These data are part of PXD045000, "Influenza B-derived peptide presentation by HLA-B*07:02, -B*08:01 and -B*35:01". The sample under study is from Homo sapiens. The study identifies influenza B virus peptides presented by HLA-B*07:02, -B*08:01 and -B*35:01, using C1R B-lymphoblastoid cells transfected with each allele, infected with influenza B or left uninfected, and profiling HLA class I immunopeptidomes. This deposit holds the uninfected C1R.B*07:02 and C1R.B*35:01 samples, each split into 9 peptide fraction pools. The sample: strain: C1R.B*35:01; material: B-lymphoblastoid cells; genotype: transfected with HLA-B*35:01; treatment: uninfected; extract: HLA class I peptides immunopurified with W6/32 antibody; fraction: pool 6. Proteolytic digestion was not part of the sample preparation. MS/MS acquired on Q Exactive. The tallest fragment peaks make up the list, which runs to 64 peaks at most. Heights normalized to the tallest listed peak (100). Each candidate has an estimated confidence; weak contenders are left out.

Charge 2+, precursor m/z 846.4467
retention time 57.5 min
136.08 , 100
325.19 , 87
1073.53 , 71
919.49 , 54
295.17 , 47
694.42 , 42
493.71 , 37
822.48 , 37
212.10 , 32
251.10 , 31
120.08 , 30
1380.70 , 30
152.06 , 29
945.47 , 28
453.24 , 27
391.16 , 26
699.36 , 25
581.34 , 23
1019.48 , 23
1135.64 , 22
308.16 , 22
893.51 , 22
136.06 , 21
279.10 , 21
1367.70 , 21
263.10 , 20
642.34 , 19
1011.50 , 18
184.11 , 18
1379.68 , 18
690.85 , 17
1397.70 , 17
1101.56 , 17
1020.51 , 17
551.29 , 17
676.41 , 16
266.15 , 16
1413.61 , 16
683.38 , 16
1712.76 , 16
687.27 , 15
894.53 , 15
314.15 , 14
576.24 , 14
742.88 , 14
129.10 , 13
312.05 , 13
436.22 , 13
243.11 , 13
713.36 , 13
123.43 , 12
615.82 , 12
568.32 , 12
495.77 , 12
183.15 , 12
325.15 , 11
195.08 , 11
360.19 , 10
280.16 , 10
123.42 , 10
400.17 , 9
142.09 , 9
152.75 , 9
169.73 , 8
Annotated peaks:
120.08,imm(F)
136.08,imm(Y)
184.11,a2+
195.08,b2-NH3+
212.10,b2+
243.11,internal-NQ
251.10,internal-DY-CO
263.10,internal-FD
279.10,internal-DY
295.17,y2+
308.16,b3-NH3+
314.15,internal-QAN
325.19,b3+
391.16,internal-QFD
436.22,b4-NH3+
453.24,b4+
495.77,b9-NH3++
568.32,b10++
581.34,b5+
676.41,b6-H2O+
690.85,b12-NH3++
694.42,b6+
699.36,b12++
822.48,b7+
893.51,b8+
1367.70,y11+
1379.68,b12-H2O+
1380.70,b12-NH3+
1397.70,b12+
Rank 1: NPIQKIQANQFDYL (0.99)
Modifications: none | Calculated mass: 1690.8679 Da | Mass error: +6.5 ppm | Share of listed intensity explained: 55% | Protein match: Relaxin receptor 1 (RXFP1, Q9HBX9) | Residues: 329-342 | Measured neutral mass: 1690.879 Da | Residues whose order the peaks leave open: N1-P2, N9-Q10, F11-D12, Y13-L14